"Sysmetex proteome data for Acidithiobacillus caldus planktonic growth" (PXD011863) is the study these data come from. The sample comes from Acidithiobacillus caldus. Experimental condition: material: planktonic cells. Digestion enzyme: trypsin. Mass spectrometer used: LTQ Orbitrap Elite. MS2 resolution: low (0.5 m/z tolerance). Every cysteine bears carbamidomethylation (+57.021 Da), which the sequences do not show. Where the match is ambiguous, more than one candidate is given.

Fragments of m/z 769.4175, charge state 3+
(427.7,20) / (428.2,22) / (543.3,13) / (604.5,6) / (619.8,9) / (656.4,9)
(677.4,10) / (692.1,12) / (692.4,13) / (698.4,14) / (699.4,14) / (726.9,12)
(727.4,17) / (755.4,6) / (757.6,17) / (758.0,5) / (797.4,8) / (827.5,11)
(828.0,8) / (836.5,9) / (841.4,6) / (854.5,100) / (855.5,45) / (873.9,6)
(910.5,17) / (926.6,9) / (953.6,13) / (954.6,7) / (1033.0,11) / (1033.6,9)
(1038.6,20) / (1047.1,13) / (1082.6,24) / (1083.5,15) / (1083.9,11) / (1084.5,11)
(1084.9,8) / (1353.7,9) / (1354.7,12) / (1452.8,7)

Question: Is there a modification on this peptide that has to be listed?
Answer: Nope.

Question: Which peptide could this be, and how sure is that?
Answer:
1) ITPWEAVLGASVEVPTLDGPVR (high, 99%)

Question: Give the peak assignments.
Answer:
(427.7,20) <y8(2+)> / (428.2,22) <y4> / (543.3,13) <y5> / (604.5,6) <?> / (619.8,9) <?> / (656.4,9) <y6>
(677.4,10) <b13(2+)> / (692.1,12) <?> / (692.4,13) <?> / (698.4,14) <b6> / (699.4,14) <?> / (726.9,12) <b14(2+)>
(727.4,17) <?> / (755.4,6) <y15(2+)> / (757.6,17) <?> / (758.0,5) <?> / (797.4,8) <b7> / (827.5,11) <?>
(828.0,8) <?> / (836.5,9) <y8-18> / (841.4,6) <?> / (854.5,100) <y8> / (855.5,45) <y8 isotope> / (873.9,6) <?>
(910.5,17) <b8> / (926.6,9) <?> / (953.6,13) <y9> / (954.6,7) <y9 isotope> / (1033.0,11) <?> / (1033.6,9) <?>
(1038.6,20) <b10> / (1047.1,13) <?> / (1082.6,24) <y10> / (1083.5,15) <y10 isotope> / (1083.9,11) <?> / (1084.5,11) <?>
(1084.9,8) <?> / (1353.7,9) <b13> / (1354.7,12) <?> / (1452.8,7) <b14>